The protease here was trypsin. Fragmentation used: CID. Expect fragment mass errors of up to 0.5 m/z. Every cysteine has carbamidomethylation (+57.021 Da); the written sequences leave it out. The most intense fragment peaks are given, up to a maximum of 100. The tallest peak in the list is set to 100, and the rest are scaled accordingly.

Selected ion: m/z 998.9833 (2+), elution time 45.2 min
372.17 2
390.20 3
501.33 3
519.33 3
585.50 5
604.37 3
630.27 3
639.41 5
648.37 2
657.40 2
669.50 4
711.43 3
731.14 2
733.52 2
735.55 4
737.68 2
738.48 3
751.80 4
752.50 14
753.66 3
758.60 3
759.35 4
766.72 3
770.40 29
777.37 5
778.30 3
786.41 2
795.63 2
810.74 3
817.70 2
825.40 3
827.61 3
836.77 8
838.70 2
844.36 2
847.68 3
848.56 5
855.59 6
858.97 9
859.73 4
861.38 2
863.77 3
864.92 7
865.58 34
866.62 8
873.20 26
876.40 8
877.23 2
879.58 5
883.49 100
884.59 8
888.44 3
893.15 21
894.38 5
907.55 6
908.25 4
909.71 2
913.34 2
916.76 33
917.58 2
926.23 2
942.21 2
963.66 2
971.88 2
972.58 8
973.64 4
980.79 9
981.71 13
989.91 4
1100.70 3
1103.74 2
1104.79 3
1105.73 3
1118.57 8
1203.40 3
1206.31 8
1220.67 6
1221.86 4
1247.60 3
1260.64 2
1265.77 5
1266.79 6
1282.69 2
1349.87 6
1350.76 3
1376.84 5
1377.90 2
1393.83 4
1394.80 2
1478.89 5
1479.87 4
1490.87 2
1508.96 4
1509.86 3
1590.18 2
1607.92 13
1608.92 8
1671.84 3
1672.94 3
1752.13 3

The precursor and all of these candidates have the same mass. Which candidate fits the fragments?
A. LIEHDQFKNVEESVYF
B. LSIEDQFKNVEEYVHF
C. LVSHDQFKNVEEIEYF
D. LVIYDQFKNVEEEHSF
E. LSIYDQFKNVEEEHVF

D (LVIYDQFKNVEEEHSF). Ion matches (b and y): 4 for A, 4 for B, 6 for C, 21 for D and 9 for E.

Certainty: 0.99
Ions assigned:
m/z 372.17: y3-H2O
m/z 390.20: y3
m/z 501.33: y4-H2O
m/z 519.33: y4
m/z 604.37: b5
m/z 630.27: y5-H2O
m/z 648.37: y5
m/z 759.35: y6-H2O
m/z 777.37: y6
m/z 778.30: y6 iso1
m/z 873.20: b14(2+)
m/z 876.40: y7
m/z 877.23: y7 iso1
m/z 879.58: b7
m/z 893.15: y14(2+)
m/z 916.76: b15(2+)
m/z 972.58: y8-H2O
m/z 973.64: y8-H2O iso1
m/z 1118.57: y9
m/z 1220.67: b10
m/z 1221.86: b10 iso1
m/z 1247.60: y10-H2O
m/z 1349.87: b11
m/z 1350.76: b11 iso1
m/z 1478.89: b12
m/z 1479.87: b12 iso1
m/z 1607.92: b13
m/z 1608.92: b13 iso1
m/z 1671.84: y13
m/z 1672.94: y13 iso1